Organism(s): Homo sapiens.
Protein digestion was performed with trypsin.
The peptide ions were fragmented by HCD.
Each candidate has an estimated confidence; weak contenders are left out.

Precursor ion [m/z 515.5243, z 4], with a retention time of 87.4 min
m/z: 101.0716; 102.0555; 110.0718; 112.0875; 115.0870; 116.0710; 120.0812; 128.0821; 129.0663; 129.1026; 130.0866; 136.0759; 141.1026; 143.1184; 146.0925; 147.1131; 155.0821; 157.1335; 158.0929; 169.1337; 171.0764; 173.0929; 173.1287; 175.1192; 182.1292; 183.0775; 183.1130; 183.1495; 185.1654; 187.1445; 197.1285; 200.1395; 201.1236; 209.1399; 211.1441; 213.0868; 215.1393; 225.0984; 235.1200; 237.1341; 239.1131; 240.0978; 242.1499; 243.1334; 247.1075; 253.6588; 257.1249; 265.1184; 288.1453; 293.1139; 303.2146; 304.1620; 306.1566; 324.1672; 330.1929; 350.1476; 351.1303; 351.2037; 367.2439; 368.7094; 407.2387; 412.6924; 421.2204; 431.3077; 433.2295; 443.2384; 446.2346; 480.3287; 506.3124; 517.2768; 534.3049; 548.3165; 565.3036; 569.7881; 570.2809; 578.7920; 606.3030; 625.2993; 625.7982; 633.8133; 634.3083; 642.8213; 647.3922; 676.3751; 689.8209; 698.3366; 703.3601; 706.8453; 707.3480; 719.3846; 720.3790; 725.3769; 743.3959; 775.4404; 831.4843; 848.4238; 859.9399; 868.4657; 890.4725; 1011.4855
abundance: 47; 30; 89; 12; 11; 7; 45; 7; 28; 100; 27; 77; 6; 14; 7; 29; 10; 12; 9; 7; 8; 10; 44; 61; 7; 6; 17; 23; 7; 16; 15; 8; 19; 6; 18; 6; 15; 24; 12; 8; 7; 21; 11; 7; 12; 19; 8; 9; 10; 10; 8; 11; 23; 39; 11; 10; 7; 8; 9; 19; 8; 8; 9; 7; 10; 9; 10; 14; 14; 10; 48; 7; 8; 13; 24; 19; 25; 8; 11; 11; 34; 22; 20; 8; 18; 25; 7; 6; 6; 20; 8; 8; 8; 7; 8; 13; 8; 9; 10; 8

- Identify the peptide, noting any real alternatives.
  {"VSHPLLQQQYELYRER": "99%"}

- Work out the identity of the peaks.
    175.1192 y1
  304.1620 y2
  368.7094 y5(2+)
  433.2295 y6(2+)
  578.7920 y8(2+)
  642.8213 y9(2+)
  706.8453 y10(2+)
  868.4657 y13(2+)
  324.1672 b3
  421.2204 b4
  534.3049 b5
  647.3922 b6
  775.4404 b7
  158.0929 y1-17
  443.2384 y3-17
  606.3030 y4-17
  719.3846 y5-17
  848.4238 y6-17
  1011.4855 y7-17
  569.7881 y8-18(2+)
  570.2809 y8-17(2+)
  633.8133 y9-18(2+)
  634.3083 y9-17(2+)
  698.3366 y10-17(2+)
  859.9399 y13-17(2+)
  306.1566 b3-18
  506.3124 a5
  101.0716 imm Q
  102.0555 imm E
  110.0718 imm H
  112.0875 imm R-17
  136.0759 imm Y
  707.3480 y10(2+)+i

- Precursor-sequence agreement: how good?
  Calculation gives m/z 515.5234, hence an error of +1.7 ppm.

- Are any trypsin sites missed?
  1; cleavage was missed after R14.

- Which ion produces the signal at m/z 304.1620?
  The signal at m/z 304.1620 is annotated y2: the last 2 residues (ER), charge 1+.

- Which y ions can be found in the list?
  y1, y2, y5, y6, y8, y9, y10 and y13.